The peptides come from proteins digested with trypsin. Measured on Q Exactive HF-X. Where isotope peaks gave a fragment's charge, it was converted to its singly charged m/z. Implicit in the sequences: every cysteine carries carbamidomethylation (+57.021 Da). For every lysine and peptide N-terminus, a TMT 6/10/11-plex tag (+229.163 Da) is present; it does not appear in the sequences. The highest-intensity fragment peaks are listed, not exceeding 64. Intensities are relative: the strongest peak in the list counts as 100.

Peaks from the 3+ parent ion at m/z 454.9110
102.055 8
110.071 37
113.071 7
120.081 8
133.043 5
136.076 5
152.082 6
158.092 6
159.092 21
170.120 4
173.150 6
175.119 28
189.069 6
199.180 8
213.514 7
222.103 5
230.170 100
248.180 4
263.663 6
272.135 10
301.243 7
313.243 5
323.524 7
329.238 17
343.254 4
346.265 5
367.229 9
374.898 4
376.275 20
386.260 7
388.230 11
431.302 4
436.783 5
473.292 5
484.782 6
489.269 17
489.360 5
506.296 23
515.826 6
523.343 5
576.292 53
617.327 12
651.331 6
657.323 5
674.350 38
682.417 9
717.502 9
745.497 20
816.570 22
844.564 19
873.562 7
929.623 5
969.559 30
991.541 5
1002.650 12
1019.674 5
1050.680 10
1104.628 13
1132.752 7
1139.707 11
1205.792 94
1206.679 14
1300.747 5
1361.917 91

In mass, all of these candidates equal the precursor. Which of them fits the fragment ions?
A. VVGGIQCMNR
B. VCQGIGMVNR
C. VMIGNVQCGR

B - VCQGIGMVNR. b and y ions matched: 2 for A, 7 for B and 2 for C.

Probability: 99%
Fragment annotation:
133.043 C(cam) immonium
158.092 y1-NH3
175.119 y1
230.170 cleaved tag
272.135 y2-NH3
301.243 a1
329.238 b1
388.230 y3
489.269 b2
576.292 y5
617.327 b3
657.323 b4-NH3
674.350 b4